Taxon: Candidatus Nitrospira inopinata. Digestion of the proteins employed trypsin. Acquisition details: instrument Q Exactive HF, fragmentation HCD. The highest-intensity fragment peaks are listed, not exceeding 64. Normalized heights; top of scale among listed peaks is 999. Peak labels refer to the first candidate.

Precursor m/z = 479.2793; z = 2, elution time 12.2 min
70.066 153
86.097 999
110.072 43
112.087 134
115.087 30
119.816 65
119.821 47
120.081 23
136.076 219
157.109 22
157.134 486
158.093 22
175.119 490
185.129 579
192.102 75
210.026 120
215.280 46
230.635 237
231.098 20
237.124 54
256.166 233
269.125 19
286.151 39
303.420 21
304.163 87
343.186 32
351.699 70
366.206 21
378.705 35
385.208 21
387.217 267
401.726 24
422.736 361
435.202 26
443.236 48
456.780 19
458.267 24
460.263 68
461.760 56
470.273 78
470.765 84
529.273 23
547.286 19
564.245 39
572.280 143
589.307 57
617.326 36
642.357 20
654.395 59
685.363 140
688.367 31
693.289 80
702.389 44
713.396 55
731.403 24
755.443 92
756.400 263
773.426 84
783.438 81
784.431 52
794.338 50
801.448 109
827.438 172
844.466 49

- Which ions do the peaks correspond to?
  86.097	imm(L/I)
185.129	b2
175.119	y1
157.134	a2
422.736	y7^2
387.217	y6^2
756.400	y6-NH3
256.166	b3
827.438	y7-NH3
572.280	y4-NH3
685.363	y5-NH3
112.087	imm(R-NH3)
755.443	a7
304.163	y2
773.426	y6
470.765	prec-NH3^2
783.438	b7
470.273	prec-H2O^2
351.699	y5^2
460.263	y3
654.395	b6
589.307	y4
844.466	y7
443.236	y3-NH3
702.389	y5
286.151	y2-H2O
378.705	y6-NH3^2
343.186	y5-NH3^2
158.093	y1-NH3
157.109	y1-H2O
385.208	int AALE

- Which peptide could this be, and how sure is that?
  LAALERER (prob. 99%)

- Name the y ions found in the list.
  y1, y2, y3, y4, y5, y6 and y7.

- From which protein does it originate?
  Putative Outer membrane protein, OmpA/MotB family (NITINOP_3176, A0A0S4L0I5), residues 58 to 65.

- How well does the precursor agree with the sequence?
  That is an error of +3.9 ppm, since the calculated m/z is 479.2774.